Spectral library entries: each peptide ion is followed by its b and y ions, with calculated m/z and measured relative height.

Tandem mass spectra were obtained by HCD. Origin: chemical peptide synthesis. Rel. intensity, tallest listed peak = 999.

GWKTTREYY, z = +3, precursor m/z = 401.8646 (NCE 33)
<182.081, 999> y1
<244.108, 453> b2
<345.145, 41> y2
<365.703, 167> b6++
<372.203, 36> b3
<430.225, 219> b7++
<473.251, 38> b4
<480.743, 112> y7++
<511.756, 38> b8++
<630.288, 72> y4
<730.399, 46> b6
<731.336, 164> y5
<832.384, 435> y6
<859.442, 108> b7
<960.479, 36> y7

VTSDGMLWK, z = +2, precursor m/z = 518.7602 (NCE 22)
<147.113, 35> y1
<201.123, 507> b2
<333.192, 49> y2
<403.182, 21> b4
<418.702, 27> y7++
<446.276, 20> y3
<469.226, 91> y8++
<577.317, 10> y4
<591.244, 6> b6
<634.338, 75> y5
<704.328, 8> b7
<749.365, 84> y6
<836.397, 999> y7
<890.408, 11> b8
<937.445, 328> y8

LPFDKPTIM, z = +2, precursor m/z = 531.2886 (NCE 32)
<150.058, 294> y1
<211.144, 140> b2
<263.142, 114> y2
<358.213, 14> b3
<400.221, 126> b7++
<461.243, 270> y4
<473.239, 30> b4
<474.747, 999> y8++
<589.338, 90> y5
<601.334, 65> b5
<704.365, 274> y6
<799.435, 238> b7
<851.433, 425> y7
<912.519, 31> b8
<948.486, 165> y8

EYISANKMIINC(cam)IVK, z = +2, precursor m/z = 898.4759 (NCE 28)
<147.113, 349> y1
<246.181, 370> y2
<293.113, 845> b2
<633.339, 408> y5
<695.881, 900> y12++
<746.423, 428> y6
<752.423, 753> y13++
<859.507, 366> y7
<990.547, 999> y8
<1118.642, 439> y9
<1232.685, 401> y10
<1390.755, 514> y12